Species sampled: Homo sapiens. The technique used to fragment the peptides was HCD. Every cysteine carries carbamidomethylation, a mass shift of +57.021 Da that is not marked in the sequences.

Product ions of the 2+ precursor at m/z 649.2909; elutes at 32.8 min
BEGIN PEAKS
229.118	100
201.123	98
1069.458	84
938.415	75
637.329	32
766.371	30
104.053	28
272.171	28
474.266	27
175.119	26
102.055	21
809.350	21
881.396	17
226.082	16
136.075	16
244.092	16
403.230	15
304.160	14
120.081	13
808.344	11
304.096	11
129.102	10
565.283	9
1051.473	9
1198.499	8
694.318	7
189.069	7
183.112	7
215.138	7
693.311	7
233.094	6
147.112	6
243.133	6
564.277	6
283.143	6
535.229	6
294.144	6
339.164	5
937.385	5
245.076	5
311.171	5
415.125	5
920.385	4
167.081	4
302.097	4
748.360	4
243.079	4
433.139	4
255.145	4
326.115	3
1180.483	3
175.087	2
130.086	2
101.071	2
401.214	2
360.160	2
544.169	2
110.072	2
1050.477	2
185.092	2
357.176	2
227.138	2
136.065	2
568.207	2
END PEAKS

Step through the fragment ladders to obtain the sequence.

Taking the precursor at m/z 649.2909 with its charge of 2+, we get a neutral mass of 1296.567 Da.

The y ions, taken from the C-terminus, build up from water plus a proton (19.018):
y1 175.119: +156.101 = R
y2 304.160: +129.041 = E
y3 403.230: +99.070 = V
y4 474.266: +71.036 = A
y5 637.329: +163.063 = Y
y6 766.371: +129.042 = E
y7 881.396: +115.025 = D
y8 938.415: +57.019 = G
y9 1069.458: +131.043 = M
y10 1198.499: +129.041 = E
Mass difference, last y ion to MH+: 99.08 = V

b series, read from the N-terminus, beginning at a proton (1.007):
b2 229.118: +228.111 = tentatively D + L/I, or E + V, or M + P, order unknown
b3 360.160: +131.042 = M

The matching sequence is VEMGDEYAVER, which has a calculated mass of 1296.566 Da.

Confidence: 99%
Fragment annotation: immonium E (102.055), immonium M (104.053), immonium Y (136.075), y1 (175.119), int. MG (189.069), a2 (201.123), b2 (229.118), int. DE (245.076), int. GDE (302.097), int. MGD (304.096), y2 (304.160), b3 (360.160), y3 (403.230), int. EMGD (433.139), y4 (474.266), y9^2 (535.229), y5 (637.329), y6-H2O (748.360), y6 (766.371), y7 (881.396), y8 (938.415), y9 (1069.458), y10-H2O (1180.483), y10 (1198.499)